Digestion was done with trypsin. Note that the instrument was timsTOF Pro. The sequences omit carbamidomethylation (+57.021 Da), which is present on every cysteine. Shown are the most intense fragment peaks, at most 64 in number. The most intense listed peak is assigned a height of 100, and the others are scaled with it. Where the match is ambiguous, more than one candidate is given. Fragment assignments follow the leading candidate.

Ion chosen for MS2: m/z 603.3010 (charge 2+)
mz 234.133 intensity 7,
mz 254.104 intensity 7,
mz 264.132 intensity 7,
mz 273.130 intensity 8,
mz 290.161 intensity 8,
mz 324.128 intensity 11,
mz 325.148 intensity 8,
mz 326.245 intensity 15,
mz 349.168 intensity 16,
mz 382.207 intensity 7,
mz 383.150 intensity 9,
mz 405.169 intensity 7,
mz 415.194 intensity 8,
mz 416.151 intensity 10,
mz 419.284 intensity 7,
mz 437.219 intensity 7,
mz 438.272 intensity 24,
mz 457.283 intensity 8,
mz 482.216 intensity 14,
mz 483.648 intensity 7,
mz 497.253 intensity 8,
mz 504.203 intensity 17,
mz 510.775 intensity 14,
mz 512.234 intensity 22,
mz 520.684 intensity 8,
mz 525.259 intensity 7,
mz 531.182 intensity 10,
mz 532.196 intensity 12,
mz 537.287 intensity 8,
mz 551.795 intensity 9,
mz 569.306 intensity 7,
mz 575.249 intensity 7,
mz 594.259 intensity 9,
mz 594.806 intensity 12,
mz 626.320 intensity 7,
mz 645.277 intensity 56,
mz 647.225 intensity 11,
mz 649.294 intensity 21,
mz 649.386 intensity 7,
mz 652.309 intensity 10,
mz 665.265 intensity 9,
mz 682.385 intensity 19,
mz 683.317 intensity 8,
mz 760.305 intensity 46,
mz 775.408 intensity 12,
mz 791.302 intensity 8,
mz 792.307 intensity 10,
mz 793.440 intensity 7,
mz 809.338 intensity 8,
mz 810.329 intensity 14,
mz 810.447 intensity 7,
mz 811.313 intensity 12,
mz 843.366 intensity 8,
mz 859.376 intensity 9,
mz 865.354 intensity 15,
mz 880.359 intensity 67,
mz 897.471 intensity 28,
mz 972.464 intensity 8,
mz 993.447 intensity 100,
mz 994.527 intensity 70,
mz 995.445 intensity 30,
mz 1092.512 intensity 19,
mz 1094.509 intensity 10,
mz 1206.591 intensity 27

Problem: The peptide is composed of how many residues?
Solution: 10 amino acid residues.

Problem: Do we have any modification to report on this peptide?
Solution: No.

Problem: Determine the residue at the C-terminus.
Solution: Lysine, written K.

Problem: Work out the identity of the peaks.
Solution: 349.168 = y3 +DSK, 512.234 = y4 +Y, 649.294 = y5 +H, 325.148 = y5^2, 809.338 = y6 +C, 405.169 = y6^2, 880.359 = y7 +A, 993.447 = y8 +L, 1092.512 = y9 +V, 326.245 = b3 +LVL, 972.464 = b8, 791.302 = y6-18, 792.307 = y6-17, 482.216 = int(LACH), 532.196 = int(ACHY)

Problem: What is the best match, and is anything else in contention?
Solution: LVLACHYDSK
Reliability: 0.99

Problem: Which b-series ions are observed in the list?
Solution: b3 and b8.

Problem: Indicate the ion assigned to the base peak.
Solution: m/z 993.447 corresponds to y8, i.e. the last 8 residues (LACHYDSK), charge 1+.

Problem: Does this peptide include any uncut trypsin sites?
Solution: No missed sites.